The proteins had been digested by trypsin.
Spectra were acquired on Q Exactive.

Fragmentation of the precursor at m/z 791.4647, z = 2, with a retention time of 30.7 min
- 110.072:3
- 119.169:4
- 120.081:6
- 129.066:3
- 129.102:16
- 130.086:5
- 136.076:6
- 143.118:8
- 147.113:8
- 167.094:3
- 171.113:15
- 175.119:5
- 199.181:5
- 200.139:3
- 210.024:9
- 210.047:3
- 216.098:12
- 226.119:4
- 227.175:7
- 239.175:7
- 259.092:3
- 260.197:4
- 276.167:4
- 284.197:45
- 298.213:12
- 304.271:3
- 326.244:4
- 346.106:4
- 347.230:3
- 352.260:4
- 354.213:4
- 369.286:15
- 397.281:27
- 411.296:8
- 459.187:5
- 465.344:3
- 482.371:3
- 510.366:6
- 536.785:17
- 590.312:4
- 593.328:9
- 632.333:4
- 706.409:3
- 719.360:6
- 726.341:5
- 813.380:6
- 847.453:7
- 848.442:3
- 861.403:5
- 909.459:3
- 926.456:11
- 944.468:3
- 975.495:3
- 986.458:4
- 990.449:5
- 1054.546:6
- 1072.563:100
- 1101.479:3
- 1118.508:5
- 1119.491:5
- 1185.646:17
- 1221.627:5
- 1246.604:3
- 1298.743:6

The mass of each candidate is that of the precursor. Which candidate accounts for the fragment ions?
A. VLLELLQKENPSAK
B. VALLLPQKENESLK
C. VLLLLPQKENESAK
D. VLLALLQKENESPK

B, which is VALLLPQKENESLK.

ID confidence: 99%
Marked peaks: 129.102 y1-H2O, 130.086 y1-NH3, 143.118 a2, 147.113 y1, 171.113 b2, 199.181 internal-LL-CO, 226.119 internal-PQ, 227.175 internal-LL, 260.197 y2, 284.197 b3, 298.213 internal-ALL, 347.230 y3, 354.213 internal-PQK, 369.286 a4, 397.281 b4, 411.296 internal-ALLL, 482.371 a5, 510.366 b5, 536.785 y9²⁺, 590.312 y5, 593.328 y10²⁺, 706.409 y12²⁺, 719.360 y6, 726.341 internal-PQKENE, 847.453 y7, 1054.546 y9-H2O, 1072.563 y9, 1185.646 y10, 1298.743 y11